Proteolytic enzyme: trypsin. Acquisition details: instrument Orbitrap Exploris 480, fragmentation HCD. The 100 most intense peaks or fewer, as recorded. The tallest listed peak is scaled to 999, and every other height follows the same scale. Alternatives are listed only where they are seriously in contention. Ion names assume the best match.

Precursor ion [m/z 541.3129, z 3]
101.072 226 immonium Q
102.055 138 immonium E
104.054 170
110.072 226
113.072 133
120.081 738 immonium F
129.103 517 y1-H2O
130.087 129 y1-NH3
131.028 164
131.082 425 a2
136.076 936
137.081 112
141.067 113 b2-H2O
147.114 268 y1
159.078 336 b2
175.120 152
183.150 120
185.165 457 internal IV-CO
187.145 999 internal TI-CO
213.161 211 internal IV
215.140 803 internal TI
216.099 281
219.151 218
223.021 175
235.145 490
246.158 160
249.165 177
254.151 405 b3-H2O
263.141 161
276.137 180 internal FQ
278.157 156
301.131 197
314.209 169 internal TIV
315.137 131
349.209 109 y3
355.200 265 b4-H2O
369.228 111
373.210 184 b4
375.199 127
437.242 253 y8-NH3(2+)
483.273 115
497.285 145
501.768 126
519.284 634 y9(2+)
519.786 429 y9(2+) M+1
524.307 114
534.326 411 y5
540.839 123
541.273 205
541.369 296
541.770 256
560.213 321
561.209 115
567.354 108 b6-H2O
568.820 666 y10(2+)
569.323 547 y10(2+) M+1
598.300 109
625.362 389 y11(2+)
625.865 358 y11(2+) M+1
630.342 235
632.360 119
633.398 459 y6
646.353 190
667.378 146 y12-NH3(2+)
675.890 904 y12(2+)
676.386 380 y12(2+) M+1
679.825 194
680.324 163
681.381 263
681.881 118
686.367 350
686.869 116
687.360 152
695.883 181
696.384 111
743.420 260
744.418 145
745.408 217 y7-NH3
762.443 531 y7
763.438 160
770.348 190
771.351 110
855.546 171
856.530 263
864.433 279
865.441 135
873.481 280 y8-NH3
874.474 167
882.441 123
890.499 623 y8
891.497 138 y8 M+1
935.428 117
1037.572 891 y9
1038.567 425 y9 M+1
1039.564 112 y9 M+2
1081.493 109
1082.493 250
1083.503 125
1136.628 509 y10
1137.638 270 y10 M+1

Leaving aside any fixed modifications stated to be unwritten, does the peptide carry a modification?
None.

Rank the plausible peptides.
GTITIVFQEVGKTTK, confident, 99%

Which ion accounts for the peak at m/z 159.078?
You are looking at b2 at m/z 159.078, which corresponds to the first 2 residues (GT), charge 1+.

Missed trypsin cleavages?
Count: 1. Location: after K12.

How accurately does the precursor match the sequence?
Calculation gives m/z 541.3102, hence an error of +5.0 ppm.

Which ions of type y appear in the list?
y1, y3, y5, y6, y7, y8, y9, y10, y11 and y12.